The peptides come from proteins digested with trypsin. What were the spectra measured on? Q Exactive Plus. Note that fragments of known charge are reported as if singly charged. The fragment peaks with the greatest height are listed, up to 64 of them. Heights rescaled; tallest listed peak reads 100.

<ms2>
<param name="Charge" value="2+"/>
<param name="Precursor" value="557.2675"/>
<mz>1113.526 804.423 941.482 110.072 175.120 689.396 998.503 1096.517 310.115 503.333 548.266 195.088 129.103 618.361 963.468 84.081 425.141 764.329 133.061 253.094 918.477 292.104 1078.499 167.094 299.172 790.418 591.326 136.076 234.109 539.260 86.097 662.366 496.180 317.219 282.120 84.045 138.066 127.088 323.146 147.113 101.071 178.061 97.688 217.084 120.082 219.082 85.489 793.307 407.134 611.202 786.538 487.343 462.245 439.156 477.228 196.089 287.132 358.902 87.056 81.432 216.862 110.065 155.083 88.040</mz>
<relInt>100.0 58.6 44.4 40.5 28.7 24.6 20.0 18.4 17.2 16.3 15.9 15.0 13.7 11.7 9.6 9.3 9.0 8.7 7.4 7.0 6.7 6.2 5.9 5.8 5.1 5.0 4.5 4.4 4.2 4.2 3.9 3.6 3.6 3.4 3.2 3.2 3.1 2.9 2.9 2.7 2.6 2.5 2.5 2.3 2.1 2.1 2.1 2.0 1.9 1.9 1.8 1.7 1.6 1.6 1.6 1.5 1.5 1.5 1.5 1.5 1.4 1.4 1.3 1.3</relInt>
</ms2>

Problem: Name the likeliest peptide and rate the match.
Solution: DGHDADSIKR 99%

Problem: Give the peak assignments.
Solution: 84.08 Imm-K-NH3 | 86.10 Imm-L/I | 88.04 a1 | 110.07 Imm-H | 167.09 internal-GH-CO | 175.12 y1 | 195.09 internal-GH | 253.09 internal-HD | 282.12 a3 | 292.10 b3-H2O | 310.12 b3 | 407.13 b4-H2O | 425.14 b4 | 439.16 internal-HDAD | 496.18 b5 | 503.33 y4 | 548.27 precursor-H2O^2 | 611.20 b6 | 618.36 y5 | 689.40 y6 | 793.31 b8-H2O | 804.42 y7 | 941.48 y8 | 998.50 y9 | 1113.53 precursor

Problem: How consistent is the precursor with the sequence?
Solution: The theoretical value, m/z 557.2678, yields a relative error of -0.5 ppm.

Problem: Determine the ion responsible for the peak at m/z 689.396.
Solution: The peak at m/z 689.396 is the ion y6, which here means the last 6 residues (ADSIKR), charge 1+.